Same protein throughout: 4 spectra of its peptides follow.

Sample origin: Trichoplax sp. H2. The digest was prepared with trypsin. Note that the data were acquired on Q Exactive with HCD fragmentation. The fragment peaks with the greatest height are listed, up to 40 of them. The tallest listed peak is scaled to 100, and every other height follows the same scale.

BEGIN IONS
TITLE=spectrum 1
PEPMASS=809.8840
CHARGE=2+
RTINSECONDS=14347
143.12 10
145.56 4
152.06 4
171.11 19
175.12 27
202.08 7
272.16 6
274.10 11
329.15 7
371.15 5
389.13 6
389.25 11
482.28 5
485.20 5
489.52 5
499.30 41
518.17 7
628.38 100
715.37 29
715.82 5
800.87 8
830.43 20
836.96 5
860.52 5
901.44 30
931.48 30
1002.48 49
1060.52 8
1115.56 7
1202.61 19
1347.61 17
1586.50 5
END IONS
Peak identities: a2 = 143.12 | b2 = 171.11 | y1 = 175.12 | b3 = 272.16 | TGD internal = 274.10 | SDPA internal = 371.15 | TGDD internal = 389.13 | y3 = 389.25 | y6 = 628.38 | y14-H2O 2+ = 715.82 | parent-H2O 2+ = 800.87 | y8 = 830.43 | y9 = 931.48 | y10 = 1060.52 | y13 = 1347.61
Assignment: VATGDDETSDPAATIR
Confidence: confident, 99%

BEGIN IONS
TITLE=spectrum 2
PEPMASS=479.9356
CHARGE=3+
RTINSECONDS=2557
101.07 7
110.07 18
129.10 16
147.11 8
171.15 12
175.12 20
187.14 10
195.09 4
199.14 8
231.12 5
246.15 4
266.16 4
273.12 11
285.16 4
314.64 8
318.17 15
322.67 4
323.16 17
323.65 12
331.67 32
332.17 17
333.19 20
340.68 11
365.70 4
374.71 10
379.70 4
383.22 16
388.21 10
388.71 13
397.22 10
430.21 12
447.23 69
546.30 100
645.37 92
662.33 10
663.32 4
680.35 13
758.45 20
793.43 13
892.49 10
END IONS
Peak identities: imm(Q) = 101.07 | imm(H) = 110.07 | VV-CO internal = 171.15 | y1 = 175.12 | VV internal = 199.14 | y2 = 246.15 | b2 = 266.16 | b6-H2O 2+ = 331.67 | b6-NH3 2+ = 332.17 | y3 = 333.19 | b6 2+ = 340.68 | b7-H2O 2+ = 388.21 | b7-NH3 2+ = 388.71 | b7 2+ = 397.22 | y4-NH3 = 430.21 | y4 = 447.23 | y5 = 546.30 | y6 = 645.37 | b6-H2O = 662.33 | b6-NH3 = 663.32 | b6 = 680.35 | y7 = 758.45 | b7 = 793.43 | b8 = 892.49
Assignment: KHANQTLVVNSAR
Confidence: confident, 99%

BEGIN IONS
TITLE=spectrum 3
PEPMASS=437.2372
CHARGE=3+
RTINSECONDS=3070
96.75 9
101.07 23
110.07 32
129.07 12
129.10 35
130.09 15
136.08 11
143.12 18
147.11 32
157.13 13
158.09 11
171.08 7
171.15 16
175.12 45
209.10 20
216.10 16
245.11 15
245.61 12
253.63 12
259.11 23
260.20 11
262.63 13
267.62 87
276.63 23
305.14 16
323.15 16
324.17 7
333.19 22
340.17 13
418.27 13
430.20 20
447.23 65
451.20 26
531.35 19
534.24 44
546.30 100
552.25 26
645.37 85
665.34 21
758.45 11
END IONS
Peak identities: imm(Q) = 101.07 | imm(H) = 110.07 | y1-NH3 = 158.09 | y1 = 175.12 | b2 = 209.10 | b5-H2O 2+ = 267.62 | b5 2+ = 276.63 | b3-H2O = 305.14 | b3 = 323.15 | b6-H2O 2+ = 324.17 | y3 = 333.19 | y4-NH3 = 430.20 | y4 = 447.23 | b4 = 451.20 | b5-H2O = 534.24 | y5 = 546.30 | b5 = 552.25 | y6 = 645.37 | b6 = 665.34 | y7 = 758.45
Assignment: HANQTLVVNSAR
Confidence: confident, 99%

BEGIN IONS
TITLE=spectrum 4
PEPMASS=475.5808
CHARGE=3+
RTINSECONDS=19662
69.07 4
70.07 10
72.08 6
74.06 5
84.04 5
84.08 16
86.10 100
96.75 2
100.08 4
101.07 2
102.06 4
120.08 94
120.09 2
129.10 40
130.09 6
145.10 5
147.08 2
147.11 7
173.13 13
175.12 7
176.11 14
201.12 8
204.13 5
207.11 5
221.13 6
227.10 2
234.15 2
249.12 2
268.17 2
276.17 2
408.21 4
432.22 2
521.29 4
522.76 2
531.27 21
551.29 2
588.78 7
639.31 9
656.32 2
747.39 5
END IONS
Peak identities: imm(P) = 70.07 | y1 2+ = 74.06 | imm(E-H2O) = 84.04 | imm(K-NH3) = 84.08 | imm(L/I) = 86.10 | imm(E) = 102.06 | imm(F) = 120.08 | y1-H2O = 129.10 | y1-NH3 = 130.09 | y1 = 147.11 | a2 = 173.13 | b2 = 201.12 | PE internal = 227.10 | y2 = 234.15 | FK internal = 276.17 | y4 = 408.21 | y5 = 521.29 | y12 2+ = 656.32 | y7 = 747.39
Assignment: ISSFKDPEISSSK
Confidence: confident, 99%

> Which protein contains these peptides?
Fimbrin (TRIADDRAFT_59479, B3S5U5, Trichoplax adhaerens).

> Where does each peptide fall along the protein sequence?
KHANQTLVVNSAR (191-203), HANQTLVVNSAR (192-203), ISSFKDPEISSSK (532-544), VATGDDETSDPAATIR (623-638).

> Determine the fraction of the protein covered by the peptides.
Coverage 7% (42/645 residues).